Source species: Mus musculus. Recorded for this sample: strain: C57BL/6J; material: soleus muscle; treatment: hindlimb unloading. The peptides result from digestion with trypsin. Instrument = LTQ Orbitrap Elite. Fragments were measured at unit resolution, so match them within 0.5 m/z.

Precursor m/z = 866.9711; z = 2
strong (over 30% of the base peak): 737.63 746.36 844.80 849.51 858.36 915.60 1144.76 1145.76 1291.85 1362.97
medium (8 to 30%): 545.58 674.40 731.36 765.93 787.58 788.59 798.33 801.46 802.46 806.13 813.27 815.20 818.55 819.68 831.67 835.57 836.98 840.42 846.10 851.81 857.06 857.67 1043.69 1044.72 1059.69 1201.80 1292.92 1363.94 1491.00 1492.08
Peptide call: GK(cam)QAFTQQIEELKR (toss-up, 40%) / (cam)-GKQAFTQQIEELKR (long shot, 35%) / anything else (long shot, 25%)
These differ only in where the modification sits.
Observed mass: 1731.928 Da
Interpreted peaks (first sequence):
- y4, 545.58
- y5, 674.40
- y12++, 746.36
- y6, 787.58
- b7-NH3, 801.46
- b7, 818.55
- prec-H2O++, 858.36
- y7, 915.60
- y8, 1043.69
- y8 isotope, 1044.72
- b9, 1059.69
- y9, 1144.76
- y9 isotope, 1145.76
- y10, 1291.85
- y10 isotope, 1292.92
- y11, 1362.97
- y11 isotope, 1363.94
- y12, 1491.00
- y12 isotope, 1492.08